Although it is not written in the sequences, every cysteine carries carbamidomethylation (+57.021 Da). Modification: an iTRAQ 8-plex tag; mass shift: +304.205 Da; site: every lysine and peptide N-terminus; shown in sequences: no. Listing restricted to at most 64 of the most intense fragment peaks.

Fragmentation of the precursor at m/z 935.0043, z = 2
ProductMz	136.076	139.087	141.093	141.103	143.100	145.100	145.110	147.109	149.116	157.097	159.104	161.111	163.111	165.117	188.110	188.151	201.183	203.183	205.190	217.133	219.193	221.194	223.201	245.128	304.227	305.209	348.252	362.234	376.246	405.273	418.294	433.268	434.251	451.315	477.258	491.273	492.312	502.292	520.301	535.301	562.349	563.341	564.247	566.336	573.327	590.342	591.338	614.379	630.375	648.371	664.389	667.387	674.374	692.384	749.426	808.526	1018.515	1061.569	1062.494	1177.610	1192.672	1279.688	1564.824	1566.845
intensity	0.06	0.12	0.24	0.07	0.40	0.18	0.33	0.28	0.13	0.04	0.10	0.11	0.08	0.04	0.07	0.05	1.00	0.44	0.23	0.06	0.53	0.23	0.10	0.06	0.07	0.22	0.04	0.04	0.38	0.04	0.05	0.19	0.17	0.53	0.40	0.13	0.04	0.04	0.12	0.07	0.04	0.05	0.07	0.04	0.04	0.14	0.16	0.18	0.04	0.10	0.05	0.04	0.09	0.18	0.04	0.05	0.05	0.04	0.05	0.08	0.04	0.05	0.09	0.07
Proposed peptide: AGSATPFGFDYK
Estimated probability: 99%
Mods: only the fixed ones | Calculated mass: 1867.9930 Da | Cleavages seen: 7 of 11 | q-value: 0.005 | Protein's organism: Microcystis aeruginosa | Order taken from the database: P6-D10
Peak assignments:
- y1+, 451.315
- y2+, 614.379
- y7+, 1177.610
- b1+, 376.246
- b2+, 433.268
- b3+, 520.301
- b4+, 591.338
- b5+, 692.384
- b3-H2O+, 502.292
- b4-H2O+, 573.327
- b5-H2O+, 674.374
- a1+, 348.252
- a2+, 405.273
- a4+, 563.341
- a5+, 664.389
- Imm-Y, 136.076
- tag ion, 305.209

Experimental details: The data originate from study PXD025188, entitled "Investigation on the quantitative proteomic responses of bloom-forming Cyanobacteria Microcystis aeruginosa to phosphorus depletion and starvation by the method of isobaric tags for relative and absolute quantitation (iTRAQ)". In terms of species, the sample is from Microcystis aeruginosa. Recorded for this sample: strain: FACHB-905; material: cells; medium: BG-11 with varied phosphorus; time: 7 days; mixed conditions: phosphorus 5.4 mg/L (2 replicates), 0.054 mg/L (3 replicates), 0 mg/L (3 replicates); fraction: SCX fraction 6. The protein sample was treated with trypsin for digestion. The mass spectrometer used was Q Exactive HF, with HCD as the fragmentation method.